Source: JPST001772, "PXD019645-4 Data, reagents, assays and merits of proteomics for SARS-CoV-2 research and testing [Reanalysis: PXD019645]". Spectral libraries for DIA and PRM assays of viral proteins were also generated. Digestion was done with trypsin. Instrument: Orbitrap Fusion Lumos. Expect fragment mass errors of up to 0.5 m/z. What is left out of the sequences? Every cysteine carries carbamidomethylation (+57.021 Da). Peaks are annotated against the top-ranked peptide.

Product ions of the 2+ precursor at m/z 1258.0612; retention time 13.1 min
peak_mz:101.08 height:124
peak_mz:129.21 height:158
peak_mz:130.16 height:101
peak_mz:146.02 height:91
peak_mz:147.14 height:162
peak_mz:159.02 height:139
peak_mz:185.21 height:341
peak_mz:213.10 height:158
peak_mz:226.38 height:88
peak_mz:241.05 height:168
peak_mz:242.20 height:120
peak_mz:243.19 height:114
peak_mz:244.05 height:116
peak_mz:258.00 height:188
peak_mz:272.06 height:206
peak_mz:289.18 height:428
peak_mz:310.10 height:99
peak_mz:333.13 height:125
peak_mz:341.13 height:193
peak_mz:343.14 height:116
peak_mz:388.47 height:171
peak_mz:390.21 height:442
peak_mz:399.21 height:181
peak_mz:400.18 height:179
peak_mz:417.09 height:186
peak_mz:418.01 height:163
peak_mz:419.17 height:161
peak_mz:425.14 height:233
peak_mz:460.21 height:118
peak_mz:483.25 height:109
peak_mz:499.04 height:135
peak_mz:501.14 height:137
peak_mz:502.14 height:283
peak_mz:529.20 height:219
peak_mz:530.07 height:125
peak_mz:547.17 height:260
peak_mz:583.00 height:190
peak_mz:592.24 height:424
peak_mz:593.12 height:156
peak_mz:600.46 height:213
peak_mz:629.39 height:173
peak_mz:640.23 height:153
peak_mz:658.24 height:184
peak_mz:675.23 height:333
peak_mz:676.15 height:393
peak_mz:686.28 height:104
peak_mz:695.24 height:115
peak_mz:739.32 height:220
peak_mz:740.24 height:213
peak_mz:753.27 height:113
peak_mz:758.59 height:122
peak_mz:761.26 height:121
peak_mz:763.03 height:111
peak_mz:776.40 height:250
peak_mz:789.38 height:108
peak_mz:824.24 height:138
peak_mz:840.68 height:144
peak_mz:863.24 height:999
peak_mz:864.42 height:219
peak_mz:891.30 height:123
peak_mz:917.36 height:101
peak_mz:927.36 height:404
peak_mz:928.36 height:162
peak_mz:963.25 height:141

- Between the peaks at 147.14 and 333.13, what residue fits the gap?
  Difference 185.99, in line with tryptophan (W) (residue mass 186.08).

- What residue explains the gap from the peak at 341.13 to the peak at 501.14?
  Observed 160.01, residue mass 160.03, matched to cysteine (C) with carbamidomethylation.

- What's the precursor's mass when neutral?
  2514.108 Da, obtained as 2 × (m/z − 1.00728).

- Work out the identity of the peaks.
  147.14 y1, 333.13 y2, 390.21 y3, 592.24 y5, 739.32 y6, 927.36 y8, 213.10 b2, 341.13 b3, 501.14 b4, 629.39 b5, 483.25 b4-H2O, 185.21 a2, 159.02 imm(W), 593.12 y5 iso1, 928.36 y8 iso1

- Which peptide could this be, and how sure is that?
  VLQCQEEELTQMVSTM[Oxidation]SDGWK, probability 0.95

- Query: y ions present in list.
  y1, y2, y3, y5, y6 and y8.

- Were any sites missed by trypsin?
  None present.